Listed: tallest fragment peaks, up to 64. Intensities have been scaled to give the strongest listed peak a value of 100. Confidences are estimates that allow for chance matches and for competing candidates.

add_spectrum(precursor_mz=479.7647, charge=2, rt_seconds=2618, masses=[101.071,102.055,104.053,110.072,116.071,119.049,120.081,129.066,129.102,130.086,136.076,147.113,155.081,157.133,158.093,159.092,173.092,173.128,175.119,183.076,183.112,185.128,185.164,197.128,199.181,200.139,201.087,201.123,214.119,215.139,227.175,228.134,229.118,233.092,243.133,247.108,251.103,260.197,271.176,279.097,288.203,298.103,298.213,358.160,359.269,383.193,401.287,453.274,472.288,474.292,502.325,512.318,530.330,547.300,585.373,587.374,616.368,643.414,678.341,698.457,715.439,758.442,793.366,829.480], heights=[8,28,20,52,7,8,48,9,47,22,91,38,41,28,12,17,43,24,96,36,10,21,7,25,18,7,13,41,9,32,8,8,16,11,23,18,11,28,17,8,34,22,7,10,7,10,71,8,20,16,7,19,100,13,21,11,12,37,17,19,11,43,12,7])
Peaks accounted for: 175.119 [y1 +R] | 288.203 [y2 +L] | 401.287 [y3 +L] | 530.330 [y4 +E] | 643.414 [y5 +L] | 758.442 [y6 +D] | 829.480 [y7 +A] | 201.087 [b2 +EA] | 158.093 [y1-NH3] | 271.176 [y2-NH3] | 512.318 [y4-H2O] | 183.076 [b2-H2O] | 298.103 [b3-H2O] | 102.055 [a1] | 173.092 [a2] | 358.160 [int(DLE)]
Likeliest peptide: EADLELLR, 0.99
Formula: C41H71N11O15
Theoretical neutral mass: 957.5131 Da
Share of listed intensity explained: 38%
Observed mass: 957.515 Da
Order not fixed by the main ion series: none

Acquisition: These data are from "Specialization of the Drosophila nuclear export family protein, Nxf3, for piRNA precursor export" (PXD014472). The specimen is from Drosophila melanogaster. The study asks how piRNA precursors from dual-strand clusters in Drosophila ovaries are exported from the nucleus, and identifies Bootlegger and Nxf3 as required factors. Nxf3 was immunoprecipitated from wild-type ovaries and its co-purifying proteins were identified by mass spectrometry. Proteins were subjected to digestion with trypsin. Setup: Q Exactive HF, HCD.